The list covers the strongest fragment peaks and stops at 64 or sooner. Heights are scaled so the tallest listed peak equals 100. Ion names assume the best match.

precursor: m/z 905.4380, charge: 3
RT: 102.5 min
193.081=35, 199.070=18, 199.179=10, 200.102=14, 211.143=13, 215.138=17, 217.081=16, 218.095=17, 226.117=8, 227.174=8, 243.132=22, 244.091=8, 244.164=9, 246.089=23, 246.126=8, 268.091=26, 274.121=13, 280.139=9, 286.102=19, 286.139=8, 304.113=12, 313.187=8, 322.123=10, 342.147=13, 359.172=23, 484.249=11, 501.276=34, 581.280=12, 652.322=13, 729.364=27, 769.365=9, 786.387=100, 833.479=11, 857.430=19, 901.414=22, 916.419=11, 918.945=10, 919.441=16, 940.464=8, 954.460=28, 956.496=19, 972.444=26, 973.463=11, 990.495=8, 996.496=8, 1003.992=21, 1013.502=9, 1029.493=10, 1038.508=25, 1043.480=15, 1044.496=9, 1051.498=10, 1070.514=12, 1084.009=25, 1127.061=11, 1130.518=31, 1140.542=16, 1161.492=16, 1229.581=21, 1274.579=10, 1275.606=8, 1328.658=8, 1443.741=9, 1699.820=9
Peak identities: 193.081: y2, 211.143: b2-NH3, 244.091: internal GEG, 280.139: internal AHA, 286.139: internal GLD, 304.113: y3-H2O, 322.123: y3, 769.365: b8-NH3, 786.387: b8, 857.430: b9, 918.945: b19++, 919.441: b19++ M+1, 954.460: b20++, 956.496: b10, 996.496: b11-NH3, 1003.992: b21++, 1084.009: b22++, 1140.542: b23++, 1699.820: b18
Peptide call: VKSGEGLDAVGNEAGMIAHAVC(cam)LIESS (confidence 0.90)
Modifications: carbamidomethylation on C22
Chemical formula: C113H188N32O41S2
Mass error: -4.8 ppm
Explained intensity: 36%
Bonds covered: 11 of 26
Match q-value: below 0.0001
From protein: 2-C-methyl-D-erythritol 2,4-cyclodiphosphate synthase (ispF, A0A0K2GFY9)
Location: 131-157
Organism: Nitrospira moscoviensis
Measured neutral mass: 2713.292 Da

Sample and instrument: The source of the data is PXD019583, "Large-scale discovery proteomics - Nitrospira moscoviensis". organism=Nitrospira moscoviensis. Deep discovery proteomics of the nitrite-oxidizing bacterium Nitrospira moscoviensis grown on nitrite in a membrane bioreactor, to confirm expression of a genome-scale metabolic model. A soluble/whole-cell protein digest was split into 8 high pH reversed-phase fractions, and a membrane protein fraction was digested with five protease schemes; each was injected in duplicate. Experimental condition: run type: fraction series; strain: M-1; genome: NZ_CP011801.1; material: cells; medium: NOB mineral salts medium with nitrite; setting: membrane bioreactor, steady state; extract: soluble protein fraction, high pH reversed-phase fractionated; fraction: high pH fraction 6. Digested with trypsin. Instrument: Q Exactive.